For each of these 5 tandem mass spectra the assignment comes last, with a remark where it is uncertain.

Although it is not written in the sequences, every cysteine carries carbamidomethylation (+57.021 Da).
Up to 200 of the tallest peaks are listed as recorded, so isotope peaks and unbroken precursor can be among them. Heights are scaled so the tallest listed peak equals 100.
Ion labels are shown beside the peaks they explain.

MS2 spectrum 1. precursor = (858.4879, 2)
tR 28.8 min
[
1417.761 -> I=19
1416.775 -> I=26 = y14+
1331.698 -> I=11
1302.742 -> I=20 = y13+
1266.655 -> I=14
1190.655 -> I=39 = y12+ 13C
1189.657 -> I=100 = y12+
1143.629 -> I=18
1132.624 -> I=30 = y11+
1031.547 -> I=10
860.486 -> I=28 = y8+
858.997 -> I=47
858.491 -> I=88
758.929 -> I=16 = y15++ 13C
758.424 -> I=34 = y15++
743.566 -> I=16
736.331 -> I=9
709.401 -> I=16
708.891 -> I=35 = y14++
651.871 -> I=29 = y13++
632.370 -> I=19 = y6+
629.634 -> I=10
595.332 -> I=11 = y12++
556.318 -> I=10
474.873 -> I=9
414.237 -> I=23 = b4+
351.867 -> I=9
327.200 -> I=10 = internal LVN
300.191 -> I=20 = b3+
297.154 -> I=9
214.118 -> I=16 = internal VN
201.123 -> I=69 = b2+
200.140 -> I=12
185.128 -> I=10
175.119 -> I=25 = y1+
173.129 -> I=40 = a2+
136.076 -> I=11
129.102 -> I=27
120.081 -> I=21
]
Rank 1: SLVNLGGSKS[+27.9949]ISISVAR, 80% / something unlisted, 20%
Observed mass: 1714.961 Da

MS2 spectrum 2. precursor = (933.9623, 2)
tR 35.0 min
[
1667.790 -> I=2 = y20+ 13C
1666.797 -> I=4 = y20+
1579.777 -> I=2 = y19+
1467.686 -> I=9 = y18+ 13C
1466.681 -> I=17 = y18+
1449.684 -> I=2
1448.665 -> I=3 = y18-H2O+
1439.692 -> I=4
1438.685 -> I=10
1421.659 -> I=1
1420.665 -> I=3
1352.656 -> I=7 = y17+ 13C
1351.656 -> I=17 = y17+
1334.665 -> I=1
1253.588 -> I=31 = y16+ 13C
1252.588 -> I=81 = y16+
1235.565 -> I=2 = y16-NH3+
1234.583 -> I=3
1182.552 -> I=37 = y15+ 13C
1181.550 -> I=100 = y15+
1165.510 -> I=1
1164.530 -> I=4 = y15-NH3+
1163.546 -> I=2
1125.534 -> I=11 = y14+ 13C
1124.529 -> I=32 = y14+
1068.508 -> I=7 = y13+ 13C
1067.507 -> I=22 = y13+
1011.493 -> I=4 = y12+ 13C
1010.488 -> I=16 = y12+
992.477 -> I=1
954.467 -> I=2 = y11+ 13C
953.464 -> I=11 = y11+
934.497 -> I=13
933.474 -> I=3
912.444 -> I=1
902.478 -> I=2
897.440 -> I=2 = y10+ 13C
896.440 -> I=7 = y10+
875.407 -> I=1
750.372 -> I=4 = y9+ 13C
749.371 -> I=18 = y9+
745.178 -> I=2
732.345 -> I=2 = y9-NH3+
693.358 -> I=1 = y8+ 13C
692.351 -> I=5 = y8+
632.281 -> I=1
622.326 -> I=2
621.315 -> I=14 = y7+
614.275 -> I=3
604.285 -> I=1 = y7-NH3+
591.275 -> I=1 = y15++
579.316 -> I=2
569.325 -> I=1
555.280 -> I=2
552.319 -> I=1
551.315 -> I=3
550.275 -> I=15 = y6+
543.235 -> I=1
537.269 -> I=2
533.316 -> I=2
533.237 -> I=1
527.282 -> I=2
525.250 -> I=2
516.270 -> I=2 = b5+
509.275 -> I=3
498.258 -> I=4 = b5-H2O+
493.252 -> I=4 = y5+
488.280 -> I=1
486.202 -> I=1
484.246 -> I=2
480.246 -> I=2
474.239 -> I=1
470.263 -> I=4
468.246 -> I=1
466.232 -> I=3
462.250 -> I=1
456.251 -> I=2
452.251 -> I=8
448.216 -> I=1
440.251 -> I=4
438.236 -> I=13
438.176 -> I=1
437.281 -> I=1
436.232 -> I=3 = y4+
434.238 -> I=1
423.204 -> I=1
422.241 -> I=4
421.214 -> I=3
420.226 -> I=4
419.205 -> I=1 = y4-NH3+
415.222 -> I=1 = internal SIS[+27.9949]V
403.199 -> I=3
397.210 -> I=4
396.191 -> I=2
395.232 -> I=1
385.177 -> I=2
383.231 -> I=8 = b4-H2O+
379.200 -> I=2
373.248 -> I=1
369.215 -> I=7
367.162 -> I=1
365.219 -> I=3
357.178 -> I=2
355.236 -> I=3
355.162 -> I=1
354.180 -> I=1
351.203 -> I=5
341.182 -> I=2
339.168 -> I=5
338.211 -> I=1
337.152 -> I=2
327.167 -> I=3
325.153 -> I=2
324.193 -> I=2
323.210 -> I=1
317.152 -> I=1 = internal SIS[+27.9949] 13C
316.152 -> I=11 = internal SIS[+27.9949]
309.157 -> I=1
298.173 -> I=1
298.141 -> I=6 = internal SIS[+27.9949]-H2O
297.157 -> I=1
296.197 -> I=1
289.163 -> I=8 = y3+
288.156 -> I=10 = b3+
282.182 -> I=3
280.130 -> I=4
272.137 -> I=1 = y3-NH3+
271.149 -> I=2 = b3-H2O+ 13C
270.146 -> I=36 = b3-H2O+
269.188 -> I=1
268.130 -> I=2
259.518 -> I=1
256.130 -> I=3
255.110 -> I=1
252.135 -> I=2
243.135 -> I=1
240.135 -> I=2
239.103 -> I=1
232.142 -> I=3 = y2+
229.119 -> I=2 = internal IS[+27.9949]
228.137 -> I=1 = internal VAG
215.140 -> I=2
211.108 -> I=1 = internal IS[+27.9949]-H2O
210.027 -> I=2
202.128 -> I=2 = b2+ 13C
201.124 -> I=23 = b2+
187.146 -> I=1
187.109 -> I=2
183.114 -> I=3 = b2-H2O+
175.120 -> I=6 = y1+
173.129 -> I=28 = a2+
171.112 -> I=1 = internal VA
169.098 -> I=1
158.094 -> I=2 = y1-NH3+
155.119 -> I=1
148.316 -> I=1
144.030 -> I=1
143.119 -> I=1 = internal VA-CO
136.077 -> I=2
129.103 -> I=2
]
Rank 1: SISIS[+27.9949]VAGGGGGFGAAGGFGGR, 90%
Matched intensity: 74%
Cleavages seen: 20 of 21
From protein: Keratin, type II cytoskeletal 2 epidermal (KRT2, P35908)
Position in protein: 71-92
Observed mass: 1865.910 Da

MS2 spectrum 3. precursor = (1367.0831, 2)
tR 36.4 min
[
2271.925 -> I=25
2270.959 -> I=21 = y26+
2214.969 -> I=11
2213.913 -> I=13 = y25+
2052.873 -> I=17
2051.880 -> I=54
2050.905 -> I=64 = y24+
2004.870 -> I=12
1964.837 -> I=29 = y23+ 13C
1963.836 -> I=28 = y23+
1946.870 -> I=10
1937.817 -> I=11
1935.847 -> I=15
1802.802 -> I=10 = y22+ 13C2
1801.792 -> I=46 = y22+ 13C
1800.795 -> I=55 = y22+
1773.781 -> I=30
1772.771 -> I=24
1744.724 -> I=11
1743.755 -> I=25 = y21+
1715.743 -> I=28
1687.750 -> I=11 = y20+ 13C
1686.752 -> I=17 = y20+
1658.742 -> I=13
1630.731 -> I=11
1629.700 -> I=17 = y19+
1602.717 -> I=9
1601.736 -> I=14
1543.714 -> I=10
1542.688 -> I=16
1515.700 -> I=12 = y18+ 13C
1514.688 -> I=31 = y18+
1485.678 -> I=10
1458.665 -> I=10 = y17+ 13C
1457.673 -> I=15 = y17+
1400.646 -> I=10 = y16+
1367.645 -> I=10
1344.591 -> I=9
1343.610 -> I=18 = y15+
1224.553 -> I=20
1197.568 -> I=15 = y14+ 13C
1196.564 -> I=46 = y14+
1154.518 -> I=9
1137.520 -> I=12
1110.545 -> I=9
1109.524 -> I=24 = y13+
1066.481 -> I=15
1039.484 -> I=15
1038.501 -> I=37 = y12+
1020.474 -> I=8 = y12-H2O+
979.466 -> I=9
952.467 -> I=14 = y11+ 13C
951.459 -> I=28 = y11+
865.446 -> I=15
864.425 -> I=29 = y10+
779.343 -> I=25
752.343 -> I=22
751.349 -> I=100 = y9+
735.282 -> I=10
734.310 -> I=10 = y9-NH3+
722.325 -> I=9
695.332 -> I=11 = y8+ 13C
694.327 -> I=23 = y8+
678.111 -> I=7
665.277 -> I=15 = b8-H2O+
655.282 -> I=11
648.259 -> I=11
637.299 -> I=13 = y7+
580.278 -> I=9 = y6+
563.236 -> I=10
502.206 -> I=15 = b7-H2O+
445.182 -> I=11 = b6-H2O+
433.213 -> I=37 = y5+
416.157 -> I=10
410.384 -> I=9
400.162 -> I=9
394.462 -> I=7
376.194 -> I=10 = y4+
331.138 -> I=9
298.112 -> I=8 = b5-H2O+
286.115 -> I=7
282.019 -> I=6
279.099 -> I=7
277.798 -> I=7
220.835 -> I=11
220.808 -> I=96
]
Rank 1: GGGGSFGYSYGGGS[+27.9949]GGGFSASSLGGGFGGGSR, 50% / GGGGSFGYS[+27.9949]YGGGSGGGFSASSLGGGFGGGSR, 30% / something unlisted, 20%
Observed mass: 2732.152 Da

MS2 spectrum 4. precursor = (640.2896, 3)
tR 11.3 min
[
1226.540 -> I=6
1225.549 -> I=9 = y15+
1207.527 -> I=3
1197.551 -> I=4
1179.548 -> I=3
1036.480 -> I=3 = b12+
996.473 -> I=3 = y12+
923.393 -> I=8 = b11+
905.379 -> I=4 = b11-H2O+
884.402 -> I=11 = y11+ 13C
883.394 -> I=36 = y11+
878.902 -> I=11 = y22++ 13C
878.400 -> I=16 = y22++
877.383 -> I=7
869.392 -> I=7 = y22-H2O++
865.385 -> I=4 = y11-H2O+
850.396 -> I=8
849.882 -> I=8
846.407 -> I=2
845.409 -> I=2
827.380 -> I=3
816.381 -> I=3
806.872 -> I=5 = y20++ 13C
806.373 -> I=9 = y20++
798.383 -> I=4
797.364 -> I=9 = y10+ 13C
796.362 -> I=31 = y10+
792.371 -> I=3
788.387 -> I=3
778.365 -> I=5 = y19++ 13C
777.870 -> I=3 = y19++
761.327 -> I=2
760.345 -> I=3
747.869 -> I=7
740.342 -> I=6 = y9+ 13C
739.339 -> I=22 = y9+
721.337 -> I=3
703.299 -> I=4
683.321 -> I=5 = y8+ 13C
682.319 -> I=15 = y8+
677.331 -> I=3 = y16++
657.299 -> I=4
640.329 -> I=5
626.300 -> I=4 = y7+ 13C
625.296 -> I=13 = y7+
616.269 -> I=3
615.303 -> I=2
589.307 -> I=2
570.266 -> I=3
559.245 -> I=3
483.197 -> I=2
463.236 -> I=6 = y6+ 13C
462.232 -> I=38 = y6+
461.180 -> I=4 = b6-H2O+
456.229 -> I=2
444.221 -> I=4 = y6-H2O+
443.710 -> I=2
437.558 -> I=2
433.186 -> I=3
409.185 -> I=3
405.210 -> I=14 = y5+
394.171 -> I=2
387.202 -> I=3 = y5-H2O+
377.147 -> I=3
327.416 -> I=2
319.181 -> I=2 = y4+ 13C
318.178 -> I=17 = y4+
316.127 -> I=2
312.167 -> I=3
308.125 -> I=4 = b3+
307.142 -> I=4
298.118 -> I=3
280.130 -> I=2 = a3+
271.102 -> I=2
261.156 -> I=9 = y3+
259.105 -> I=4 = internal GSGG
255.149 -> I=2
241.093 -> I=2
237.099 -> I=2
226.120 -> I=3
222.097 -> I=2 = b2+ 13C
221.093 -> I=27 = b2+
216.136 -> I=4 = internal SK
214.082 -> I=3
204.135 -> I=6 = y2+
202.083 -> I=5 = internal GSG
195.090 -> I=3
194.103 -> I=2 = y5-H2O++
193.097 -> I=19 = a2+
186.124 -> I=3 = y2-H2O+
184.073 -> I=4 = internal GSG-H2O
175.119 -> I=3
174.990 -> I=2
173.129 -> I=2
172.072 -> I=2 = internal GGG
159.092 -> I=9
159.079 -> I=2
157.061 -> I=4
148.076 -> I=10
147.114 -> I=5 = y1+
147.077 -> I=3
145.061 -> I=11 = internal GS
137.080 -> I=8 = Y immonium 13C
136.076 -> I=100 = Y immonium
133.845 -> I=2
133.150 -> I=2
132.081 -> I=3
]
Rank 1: YGSGGGSKGGS[+27.9949]ISGGGYGSGGGK, 50% / YGSGGGS[+27.9949]KGGSISGGGYGSGGGK, 25% / YGSGGGSK[+27.9949]GGSISGGGYGSGGGK, 10% / something unlisted, 15%
From protein: Keratin, type II cytoskeletal 2 epidermal (KRT2, P35908)
Position in protein: 573-595
Observed mass: 1917.847 Da

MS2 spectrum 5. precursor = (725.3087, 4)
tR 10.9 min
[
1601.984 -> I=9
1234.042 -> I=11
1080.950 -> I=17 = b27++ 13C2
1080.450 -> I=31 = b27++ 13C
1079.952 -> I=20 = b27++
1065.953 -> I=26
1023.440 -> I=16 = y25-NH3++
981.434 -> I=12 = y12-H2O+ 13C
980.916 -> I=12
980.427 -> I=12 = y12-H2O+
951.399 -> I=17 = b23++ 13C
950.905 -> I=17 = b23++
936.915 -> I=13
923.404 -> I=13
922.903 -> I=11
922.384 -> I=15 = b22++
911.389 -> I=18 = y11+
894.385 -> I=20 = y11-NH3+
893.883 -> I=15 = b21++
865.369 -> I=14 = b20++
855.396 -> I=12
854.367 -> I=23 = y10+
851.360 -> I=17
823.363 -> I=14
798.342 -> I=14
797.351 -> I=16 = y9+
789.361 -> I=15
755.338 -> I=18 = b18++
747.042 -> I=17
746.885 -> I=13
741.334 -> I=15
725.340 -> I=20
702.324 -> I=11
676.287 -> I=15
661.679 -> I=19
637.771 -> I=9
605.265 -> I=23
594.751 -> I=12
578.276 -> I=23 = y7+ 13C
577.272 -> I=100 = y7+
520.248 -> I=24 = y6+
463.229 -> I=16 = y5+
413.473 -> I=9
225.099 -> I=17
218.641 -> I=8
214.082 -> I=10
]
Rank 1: GGSGGSYGRGSRGGSGGS[+27.9949]YGGGGSGGGYGGGSGSR, 5% / GGSGGSYGRGSRGGS[+27.9949]GGSYGGGGSGGGYGGGSGSR, 5% / GGSGGSYGRGS[+27.9949]RGGSGGSYGGGGSGGGYGGGSGSR, 5% / GGS[+27.9949]GGSYGRGSRGGSGGSYGGGGSGGGYGGGSGSR, 5% / something unlisted, 80%
Observed mass: 2897.206 Da

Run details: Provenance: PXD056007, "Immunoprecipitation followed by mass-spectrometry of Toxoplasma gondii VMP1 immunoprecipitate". The sample originates from Toxoplasma gondii RH. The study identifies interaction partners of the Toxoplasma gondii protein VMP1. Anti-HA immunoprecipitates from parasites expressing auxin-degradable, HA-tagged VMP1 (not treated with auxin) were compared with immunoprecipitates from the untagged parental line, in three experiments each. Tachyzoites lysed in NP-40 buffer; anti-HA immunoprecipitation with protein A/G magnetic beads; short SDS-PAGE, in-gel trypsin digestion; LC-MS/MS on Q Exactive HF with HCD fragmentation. Proteins were cut into peptides with trypsin. Instrument = Q Exactive HF; fragmentation = HCD.